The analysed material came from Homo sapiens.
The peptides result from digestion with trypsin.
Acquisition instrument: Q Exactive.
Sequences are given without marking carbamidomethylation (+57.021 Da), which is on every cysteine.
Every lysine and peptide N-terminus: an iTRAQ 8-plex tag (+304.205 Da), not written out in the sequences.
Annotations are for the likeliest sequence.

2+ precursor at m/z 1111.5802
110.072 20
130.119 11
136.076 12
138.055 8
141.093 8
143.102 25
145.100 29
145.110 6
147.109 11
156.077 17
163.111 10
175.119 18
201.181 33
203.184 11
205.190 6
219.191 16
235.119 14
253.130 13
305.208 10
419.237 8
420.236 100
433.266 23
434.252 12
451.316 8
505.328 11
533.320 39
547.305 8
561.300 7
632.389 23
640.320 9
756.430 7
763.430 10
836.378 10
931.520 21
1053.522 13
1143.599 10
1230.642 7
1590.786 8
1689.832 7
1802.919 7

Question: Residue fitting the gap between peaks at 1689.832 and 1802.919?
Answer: The separation is 113.087, consistent with leucine or isoleucine (L/I) at residue mass 113.084.

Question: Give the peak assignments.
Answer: 175.119 y1; 420.236 b1; 505.328 a2; 533.320 b2; 561.300 y5; 632.389 b3; 763.430 b4; 931.520 y9; 1143.599 y11; 1230.642 y12; 1590.786 y15; 1689.832 y16; 1802.919 y17

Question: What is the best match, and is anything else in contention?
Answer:
1. DIVMTQSPDSLAVSLGER [very strong, 99%]

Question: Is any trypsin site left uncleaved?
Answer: No missed cleavages.